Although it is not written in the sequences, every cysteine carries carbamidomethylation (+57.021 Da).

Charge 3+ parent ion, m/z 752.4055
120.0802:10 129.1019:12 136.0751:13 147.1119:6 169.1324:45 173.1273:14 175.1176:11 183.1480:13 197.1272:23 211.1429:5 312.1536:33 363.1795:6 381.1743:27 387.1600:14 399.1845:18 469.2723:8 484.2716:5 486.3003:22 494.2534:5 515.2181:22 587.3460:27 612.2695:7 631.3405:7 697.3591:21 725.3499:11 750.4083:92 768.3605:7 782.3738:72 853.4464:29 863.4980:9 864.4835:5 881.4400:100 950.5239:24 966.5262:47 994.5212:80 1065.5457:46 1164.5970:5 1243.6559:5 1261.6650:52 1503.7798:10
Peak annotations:
* 881.4400 = b8
* 750.4083 = y6
* 994.5212 = b9
* 782.3738 = b7
* 1261.6650 = y11
* 966.5262 = a9
* 1065.5457 = y9
* 169.1324 = int(PV-28)
* 312.1536 = int(PVD)
* 853.4464 = a8
* 587.3460 = y5
* 950.5239 = y8
* 197.1272 = int(PV)
* 515.2181 = b4
* 486.3003 = y4
* 697.3591 = a6
* 399.1845 = int(PVDS)
* 387.1600 = b3
* 183.1480 = int(PI-28)
* 136.0751 = immonium Y
* 175.1176 = y1
* 725.3499 = b6
* 863.4980 = y7
* 469.2723 = y4-17
* 612.2695 = b5
* 631.3405 = y11(2+)
* 363.1795 = b6(2+)
* 211.1429 = int(PI)
* 1243.6559 = y11-18
ID: RDDQPIGVIPVDSIYTPITR
Reliability: 0.99
Lower-ranked matches: n/a
Molecular formula: C100H163N27O32
Cleavages seen: 14 of 19
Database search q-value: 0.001
Precursor neutral mass: 2254.195 Da
Order not shown by the fragments: R1-D3, P10-V11, P17-T19

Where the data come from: Enzyme used for proteolysis: trypsin. The spectra were recorded on Q Exactive. Fragment m/z values are singly charged equivalents where a charge could be assigned, and as recorded otherwise.